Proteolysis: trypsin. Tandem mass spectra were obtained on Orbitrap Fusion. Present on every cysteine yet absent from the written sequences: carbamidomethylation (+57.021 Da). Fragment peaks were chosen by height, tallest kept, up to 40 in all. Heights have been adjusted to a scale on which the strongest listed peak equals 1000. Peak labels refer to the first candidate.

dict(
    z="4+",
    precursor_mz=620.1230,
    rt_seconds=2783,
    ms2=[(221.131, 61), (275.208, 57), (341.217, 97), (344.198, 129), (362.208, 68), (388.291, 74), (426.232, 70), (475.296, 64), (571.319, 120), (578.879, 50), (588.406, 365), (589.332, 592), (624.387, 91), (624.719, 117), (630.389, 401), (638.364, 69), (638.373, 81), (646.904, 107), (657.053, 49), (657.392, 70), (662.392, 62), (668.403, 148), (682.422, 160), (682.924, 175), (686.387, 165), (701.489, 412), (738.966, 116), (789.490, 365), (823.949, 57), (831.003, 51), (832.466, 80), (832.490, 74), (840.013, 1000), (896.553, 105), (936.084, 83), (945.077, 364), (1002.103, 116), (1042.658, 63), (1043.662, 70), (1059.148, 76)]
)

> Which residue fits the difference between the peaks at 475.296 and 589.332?
The gap is 114.036, which matches asparagine (N), residue mass 114.043.

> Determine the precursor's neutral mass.
M = (m/z − 1.00728) × 4 = 2476.463 Da.

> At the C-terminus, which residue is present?
Lysine, i.e. K.

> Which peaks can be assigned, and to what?
y2+ (275.208), y3+ (388.291), y5+ (588.406), y6+ (701.489), y9+ (1042.658), y11++ (646.904), y12++ (682.422), y13++ (738.966), y14++ (789.490), y15++ (840.013), y16++ (896.553), y17++ (945.077), y17+++ (630.389), y18++ (1002.103), y18+++ (668.403), b3+ (362.208), b4+ (475.296), b5+ (589.332), b6+ (686.387), b15++ (832.466), y15-H2O++ (831.003), y17-H2O++ (936.084), b3-H2O+ (344.198), b5-H2O+ (571.319), b15-NH3++ (823.949), a2+ (221.131), internal ILN (341.217), internal NPLT (426.232), y12++ 13C (682.924), y9+ 13C (1043.662)

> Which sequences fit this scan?
FTILNPLTTIAHINNILSIIKK
Reliability: 0.99

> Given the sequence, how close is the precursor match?
The calculated m/z is 620.1268, so the error is -6.1 ppm.

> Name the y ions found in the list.
y2, y3, y5, y6, y9, y11, y12, y13, y14, y15, y16, y17 and y18.

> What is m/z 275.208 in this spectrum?
Assignment for m/z 275.208: y2+, i.e. the last 2 residues (KK), charge 1+.